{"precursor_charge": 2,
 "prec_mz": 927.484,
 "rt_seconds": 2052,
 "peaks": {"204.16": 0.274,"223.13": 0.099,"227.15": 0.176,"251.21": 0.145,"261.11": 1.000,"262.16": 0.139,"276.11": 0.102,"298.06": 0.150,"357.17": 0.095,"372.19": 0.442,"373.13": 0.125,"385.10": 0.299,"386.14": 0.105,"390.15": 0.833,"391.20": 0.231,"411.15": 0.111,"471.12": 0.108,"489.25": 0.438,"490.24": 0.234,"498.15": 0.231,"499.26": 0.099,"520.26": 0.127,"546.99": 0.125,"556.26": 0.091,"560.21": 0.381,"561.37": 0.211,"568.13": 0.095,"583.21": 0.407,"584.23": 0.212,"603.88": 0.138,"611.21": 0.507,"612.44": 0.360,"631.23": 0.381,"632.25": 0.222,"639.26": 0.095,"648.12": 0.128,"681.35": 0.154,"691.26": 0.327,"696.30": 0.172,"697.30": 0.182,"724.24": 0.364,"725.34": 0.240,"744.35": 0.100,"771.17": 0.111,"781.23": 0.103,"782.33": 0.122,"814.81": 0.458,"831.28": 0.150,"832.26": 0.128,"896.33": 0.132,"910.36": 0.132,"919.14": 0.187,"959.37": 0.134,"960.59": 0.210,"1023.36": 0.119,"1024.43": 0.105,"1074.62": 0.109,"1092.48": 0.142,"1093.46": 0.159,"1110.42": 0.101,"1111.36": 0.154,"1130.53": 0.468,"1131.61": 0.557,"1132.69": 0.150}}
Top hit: LISC(cam)HLGNGASIAAVEGGK (0.99)
PTMs: carbamidomethylation on C4
Elemental formula: C78H132N24O26S
Calculated monoisotopic mass: 1852.9465 Da
Matched intensity: 52%
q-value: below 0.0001
Protein: Acetate kinase (ackA, P37877)
Protein positions: 202-220
Species: Bacillus subtilis
Precursor neutral mass: 1852.953 Da
Peak labels: 204.16 y2, 227.15 b2, 261.11 y3, 390.15 y4, 391.20 y4+i, 489.25 y5, 560.21 y6, 583.21 a5, 611.21 b5, 631.23 y7, 691.26 y15^2, 696.30 a6, 724.24 b6, 744.35 y8, 781.23 b7, 814.81 y17^2, 831.28 y9, 959.37 y11, 1023.36 b10, 1092.48 b11-18, 1093.46 b11-17, 1110.42 b11, 1130.53 y13

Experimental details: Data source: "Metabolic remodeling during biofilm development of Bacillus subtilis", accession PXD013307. Origin (species): Bacillus subtilis subsp. subtilis NCIB 3610 = ATCC 6051 = DSM 10. Recorded for this sample: strain: NCIB 3610; material: pellicle biofilm cells; time: 28 h. Protein cleavage by trypsin. The experiment used HCD for fragmentation. Low-resolution MS/MS; allow 0.5 m/z on fragment masses.